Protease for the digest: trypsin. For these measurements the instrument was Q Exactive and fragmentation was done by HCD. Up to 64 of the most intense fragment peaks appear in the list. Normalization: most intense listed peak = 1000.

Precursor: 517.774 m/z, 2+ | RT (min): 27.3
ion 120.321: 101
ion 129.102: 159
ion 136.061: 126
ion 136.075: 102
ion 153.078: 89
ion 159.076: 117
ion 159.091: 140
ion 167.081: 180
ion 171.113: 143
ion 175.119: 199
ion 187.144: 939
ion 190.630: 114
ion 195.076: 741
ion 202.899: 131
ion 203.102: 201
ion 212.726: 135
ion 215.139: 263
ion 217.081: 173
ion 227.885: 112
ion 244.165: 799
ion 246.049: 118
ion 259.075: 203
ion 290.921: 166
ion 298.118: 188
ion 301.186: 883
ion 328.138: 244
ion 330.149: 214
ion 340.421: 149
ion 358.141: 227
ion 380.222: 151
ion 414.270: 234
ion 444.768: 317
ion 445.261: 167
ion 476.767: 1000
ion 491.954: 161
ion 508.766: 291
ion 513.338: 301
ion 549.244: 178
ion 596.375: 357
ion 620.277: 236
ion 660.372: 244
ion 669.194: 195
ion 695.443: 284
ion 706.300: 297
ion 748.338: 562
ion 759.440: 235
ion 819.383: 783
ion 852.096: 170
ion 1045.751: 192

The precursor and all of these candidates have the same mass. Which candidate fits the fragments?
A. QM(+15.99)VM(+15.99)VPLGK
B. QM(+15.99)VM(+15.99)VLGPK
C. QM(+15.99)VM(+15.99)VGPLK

The answer is B. b and y ions matched to peaks: 5 for A, 7 for B and 5 for C.

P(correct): 0.99
Annotated peaks: 129.102 = y1-H2O, 244.165 = y2, 259.075 = b2-NH3, 301.186 = y3, 358.141 = b3-NH3, 380.222 = y7++, 414.270 = y4, 508.766 = p-H2O++, 513.338 = y5, 596.375 = y6-CH4SO, 660.372 = y6, 695.443 = y7-CH4SO, 759.440 = y7